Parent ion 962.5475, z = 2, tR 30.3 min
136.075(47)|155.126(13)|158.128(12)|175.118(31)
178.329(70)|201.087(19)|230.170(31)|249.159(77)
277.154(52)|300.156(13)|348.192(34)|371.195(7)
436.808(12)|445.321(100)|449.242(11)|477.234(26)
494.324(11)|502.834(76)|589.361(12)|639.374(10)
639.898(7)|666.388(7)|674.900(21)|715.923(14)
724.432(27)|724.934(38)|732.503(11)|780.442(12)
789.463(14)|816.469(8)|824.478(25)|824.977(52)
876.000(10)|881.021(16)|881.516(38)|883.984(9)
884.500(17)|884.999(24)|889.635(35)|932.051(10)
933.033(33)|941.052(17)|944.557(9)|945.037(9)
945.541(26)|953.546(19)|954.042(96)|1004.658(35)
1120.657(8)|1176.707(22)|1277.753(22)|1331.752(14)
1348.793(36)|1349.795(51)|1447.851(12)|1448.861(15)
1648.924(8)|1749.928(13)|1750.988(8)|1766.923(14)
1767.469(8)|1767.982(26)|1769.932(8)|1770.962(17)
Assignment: YLAEVATGDDK[TMT6plex]K[TMT6plex]R, 99%
PTMs: a TMT 6/10/11-plex tag on K11 and a TMT 6/10/11-plex tag on K12 | Elemental formula: C79[13C]8H144N20[15N]2O26 | Error: -1.4 ppm | Intensity explained: 55% | Bonds covered: 10 of 12 | Protein: 14-3-3 protein sigma (SFN, P31947) | Protein's organism: Homo sapiens | Residues whose order the peaks leave open: G8-D9
Peak assignments:
136.075(47) = imm Y|155.126(13) = ?|158.128(12) = ?|175.118(31) = y1
178.329(70) = ?|201.087(19) = AE internal|230.170(31) = cleaved tag|249.159(77) = a2
277.154(52) = b2|300.156(13) = AEV internal|348.192(34) = b3|371.195(7) = AEVA internal
436.808(12) = ?|445.321(100) = ?|449.242(11) = a4|477.234(26) = b4
494.324(11) = ?|502.834(76) = ?|589.361(12) = ?|639.374(10) = y7^2
639.898(7) = ?|666.388(7) = y8-NH3^2|674.900(21) = y8^2|715.923(14) = y9-NH3^2
724.432(27) = y9^2|724.934(38) = y9^2+i|732.503(11) = ?|780.442(12) = y10-NH3^2
789.463(14) = ?|816.469(8) = ?|824.478(25) = y11^2|824.977(52) = ?
876.000(10) = ?|881.021(16) = y12^2|881.516(38) = ?|883.984(9) = ?
884.500(17) = ?|884.999(24) = ?|889.635(35) = y3|932.051(10) = ?
933.033(33) = ?|941.052(17) = ?|944.557(9) = ?|945.037(9) = ?
945.541(26) = ?|953.546(19) = precursor-H2O^2|954.042(96) = precursor-NH3^2|1004.658(35) = y4
1120.657(8) = ?|1176.707(22) = y6|1277.753(22) = y7|1331.752(14) = y8-NH3
1348.793(36) = y8|1349.795(51) = y8+i|1447.851(12) = y9|1448.861(15) = y9+i
1648.924(8) = ?|1749.928(13) = ?|1750.988(8) = ?|1766.923(14) = ?
1767.469(8) = ?|1767.982(26) = ?|1769.932(8) = ?|1770.962(17) = ?

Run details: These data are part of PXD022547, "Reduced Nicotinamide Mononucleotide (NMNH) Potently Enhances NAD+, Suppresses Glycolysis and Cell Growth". Species: Homo sapiens. Conditions of this sample: material: cultured cells. The proteins underwent trypsin digestion. Fragmentation by HCD; spectra measured on Orbitrap Fusion Lumos.